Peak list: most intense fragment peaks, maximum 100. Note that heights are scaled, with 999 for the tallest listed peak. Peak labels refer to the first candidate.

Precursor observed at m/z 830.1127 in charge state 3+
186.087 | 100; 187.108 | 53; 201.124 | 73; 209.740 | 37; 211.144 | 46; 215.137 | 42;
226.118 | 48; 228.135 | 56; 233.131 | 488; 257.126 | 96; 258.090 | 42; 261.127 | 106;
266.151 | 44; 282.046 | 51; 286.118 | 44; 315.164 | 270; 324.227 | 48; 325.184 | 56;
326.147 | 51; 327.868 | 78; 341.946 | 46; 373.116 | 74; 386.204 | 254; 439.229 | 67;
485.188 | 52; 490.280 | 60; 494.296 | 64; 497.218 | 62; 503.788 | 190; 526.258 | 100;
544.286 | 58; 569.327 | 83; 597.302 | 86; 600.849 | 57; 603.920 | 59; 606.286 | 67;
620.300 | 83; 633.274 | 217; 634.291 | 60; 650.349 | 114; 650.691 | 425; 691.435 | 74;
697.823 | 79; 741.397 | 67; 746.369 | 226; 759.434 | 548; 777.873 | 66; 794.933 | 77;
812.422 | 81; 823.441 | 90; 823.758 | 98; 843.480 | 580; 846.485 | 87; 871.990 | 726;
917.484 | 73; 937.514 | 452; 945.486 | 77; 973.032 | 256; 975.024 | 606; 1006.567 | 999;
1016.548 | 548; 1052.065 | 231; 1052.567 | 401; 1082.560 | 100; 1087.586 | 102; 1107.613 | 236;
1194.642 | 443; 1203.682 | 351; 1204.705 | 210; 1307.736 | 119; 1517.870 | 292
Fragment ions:
569.327 y5
1006.567 y9
503.788 y9^2+
1107.613 y10 +T
1194.642 y11 +S
1307.736 y12 +I
1517.870 y14 +PL
759.434 y14^2+
843.480 y16^2+ +PA
871.990 y17^2+ +G
937.514 y18^2+ +M
973.032 y19^2+ +A
1016.548 y20^2+ +S
1052.065 y21^2+ +A
1087.586 y22^2+ +A
201.124 b2 +SL
315.164 b3 +N
386.204 b4 +A
439.229 b5-H2O
526.258 b6-H2O
597.302 b7-H2O
186.087 internal-NA
211.144 internal-PL
226.118 internal-GPA
228.135 internal-LN
257.126 internal-NAA
266.151 internal-PAP
324.227 internal-PLI
1052.567 y21^2+ M+1
Putative peptide: SLNAASAMGPAPLISTPPSRPPQ(+0.98)VK (confidence 0.99)
Modified residues: deamidation on Q23; Monoisotopic mass: 2487.3155 Da; Intensity explained: 60%; Bonds covered: 14 of 24; Neutral mass: 2487.316 Da; Order not fixed by the main ion series: S1-L2, P10-A11, P12-L13, P17-R20, P21-K25

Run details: The sample originates from Homo sapiens. The sample: run type: fraction series; material: cell lysate tryptic digest; method: 2D SCX-RP UHPLC-MS/MS, long gradients; fraction: SCX 500 mM salt step. Proteins were subjected to digestion with trypsin. Spectra were acquired by HCD fragmentation.